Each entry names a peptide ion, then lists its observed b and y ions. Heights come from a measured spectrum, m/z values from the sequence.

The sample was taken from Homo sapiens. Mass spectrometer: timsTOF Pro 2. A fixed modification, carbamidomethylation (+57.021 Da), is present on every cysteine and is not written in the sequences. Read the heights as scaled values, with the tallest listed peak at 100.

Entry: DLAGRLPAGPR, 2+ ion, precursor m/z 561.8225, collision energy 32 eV
357.177 11 b_4+
400.230 31 y_4+
497.283 100 y_5+
513.278 25 b_5+
610.367 76 y_6+
626.362 56 b_6+
766.468 22 y_7+
794.452 50 b_8+
823.490 14 y_8+
851.473 94 b_9+

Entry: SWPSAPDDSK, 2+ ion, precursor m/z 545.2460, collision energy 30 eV
274.119 10 b_2+
561.251 100 y_5+
632.289 35 y_6+
719.321 77 y_7+
816.373 64 y_8+

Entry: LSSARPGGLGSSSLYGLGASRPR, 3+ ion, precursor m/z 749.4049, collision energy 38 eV
272.172 28 y_2+
322.185 30 y_6++
359.193 15 b_4+
378.727 26 y_7++
407.238 27 y_8++
428.273 12 y_3+
448.751 27 b_10++
488.770 79 y_9++
492.267 43 b_11++
515.294 100 b_5+
515.305 45 y_4+
535.783 20 b_12++
545.312 28 y_10++
579.299 33 b_13++
586.342 25 y_5+
588.828 12 y_11++
612.346 14 b_6+
632.344 33 y_12++
635.841 11 b_14++
643.363 50 y_6+
669.368 10 b_7+
675.860 24 y_13++
704.371 27 y_14++
717.373 21 b_15++
726.389 25 b_8+
745.884 16 b_16++
756.448 31 y_7+
760.913 11 y_15++
802.426 9 b_17++
813.469 40 y_8+
817.934 33 y_17++
839.473 9 b_9+
866.455 52 b_19++
866.460 56 y_18++
896.495 13 b_10+
976.532 22 y_9+
983.527 24 b_11+
988.021 24 b_21++
1023.546 6 y_21++
1036.548 12 b_22++
1067.062 14 y_22++
1070.559 21 b_12+
1089.616 22 y_10+
1157.591 26 b_13+
1176.648 6 y_11+
1270.675 26 b_14+
1350.712 5 y_13+
1407.734 7 y_14+
1433.738 42 b_15+
1490.760 29 b_16+
1603.844 4 b_17+

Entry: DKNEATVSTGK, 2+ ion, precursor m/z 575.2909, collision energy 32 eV
358.172 100 b_3+
491.282 47 y_5+
592.330 45 y_6+
663.367 45 y_7+
906.453 53 y_9+

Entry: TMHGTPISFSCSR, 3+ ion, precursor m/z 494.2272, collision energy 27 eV
370.154 30 b_3+
422.182 66 y_3+
427.176 51 b_4+
509.214 74 y_4+
528.224 100 b_5+
656.282 31 y_5+
743.314 42 y_6+
825.392 14 b_8+

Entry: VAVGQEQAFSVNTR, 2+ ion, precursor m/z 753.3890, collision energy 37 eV
171.113 4 b_2+
270.181 15 b_3+
327.203 20 b_4+
390.210 65 y_3+
455.261 26 b_5+
489.278 39 y_4+
576.310 100 y_5+
584.304 12 b_6+
712.362 11 b_7+
723.378 49 y_6+
783.400 7 b_8+
794.416 64 y_7+
922.474 78 y_8+
930.468 19 b_9+
1017.500 4 b_10+
1051.517 48 y_9+
1179.575 7 y_10+
1236.597 41 y_11+
1335.665 9 y_12+
1406.702 9 y_13+

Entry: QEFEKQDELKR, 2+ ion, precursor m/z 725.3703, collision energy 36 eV
258.108 63 b_2+
405.177 50 b_3+
416.298 43 y_3+
534.219 16 b_4+
545.341 74 y_4+
660.367 50 y_5+
662.314 100 b_5+
788.426 35 y_6+
916.521 15 y_7+
1045.564 43 y_8+
1192.632 37 y_9+
1275.622 71 b_10+

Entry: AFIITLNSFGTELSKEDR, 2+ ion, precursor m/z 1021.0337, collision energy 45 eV
219.113 75 b_2+
332.197 93 b_3+
419.188 14 y_3+
445.281 29 b_4+
546.329 32 b_5+
634.315 29 y_5+
659.413 30 b_6+
747.400 32 y_6+
773.456 53 b_7+
876.442 100 y_7+
977.490 45 y_8+
1034.511 56 y_9+
1268.612 14 y_11+
1382.655 73 y_12+
1495.739 81 y_13+
1596.786 59 y_14+

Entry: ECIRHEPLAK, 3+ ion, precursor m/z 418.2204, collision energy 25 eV
218.150 55 y_2+
331.234 24 y_3+
347.698 47 y_6++
348.666 68 b_5++
413.187 70 b_6++
428.287 78 y_4+
461.714 68 b_7++
482.290 34 y_8++
518.256 84 b_8++
553.774 52 b_9++
559.266 92 b_4+
562.306 100 y_9++
694.388 49 y_6+
696.325 88 b_5+
825.367 21 b_6+

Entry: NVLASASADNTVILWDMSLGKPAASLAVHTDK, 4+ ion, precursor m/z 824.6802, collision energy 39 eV
327.203 70 b_3+
363.187 28 y_3+
398.240 56 b_4+
485.272 100 b_5+
500.246 84 y_4+
555.301 40 y_11++
599.315 64 y_5+
619.349 81 y_12++
647.859 30 y_13++
670.352 74 y_6+
704.401 57 y_14++
813.438 64 y_16++
870.951 41 y_17++
941.505 56 y_9+
963.991 30 y_18++
1020.533 79 y_19++
1077.075 14 y_20++
1109.595 49 y_11+
1126.609 100 y_21++
1143.564 85 b_12+
1177.133 33 y_22++
1178.104 67 b_23++
1213.623 51 b_24++
1294.711 32 y_13+
1327.186 40 y_25++
1406.221 27 y_27++

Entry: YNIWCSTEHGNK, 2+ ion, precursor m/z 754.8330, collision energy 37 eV
278.114 84 b_2+
318.177 36 y_3+
391.198 39 b_3+
455.236 100 y_4+
577.277 18 b_4+
584.279 35 y_5+
685.326 5 y_6+
737.308 22 b_5+
772.358 27 y_7+
932.389 38 y_8+
1054.430 22 b_8+
1118.468 52 y_9+
1191.489 10 b_9+
1231.552 12 y_10+
1248.510 10 b_10+

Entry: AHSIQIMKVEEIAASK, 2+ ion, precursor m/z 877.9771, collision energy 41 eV
209.103 89 b_2+
296.135 74 b_3+
305.182 31 y_3+
376.219 93 y_4+
409.219 74 b_4+
489.303 27 y_5+
537.278 31 b_5+
618.346 66 y_6+
650.362 85 b_6+
747.388 76 y_7+
781.403 36 b_7+
846.457 100 y_8+
909.497 13 b_8+
974.552 25 y_9+
1008.566 71 b_9+
1105.592 12 y_10+
1137.609 26 b_10+
1218.676 84 y_11+
1266.651 35 b_11+
1346.735 60 y_12+
1379.735 26 b_12+
1450.772 27 b_13+
1459.819 25 y_13+
1521.809 14 b_14+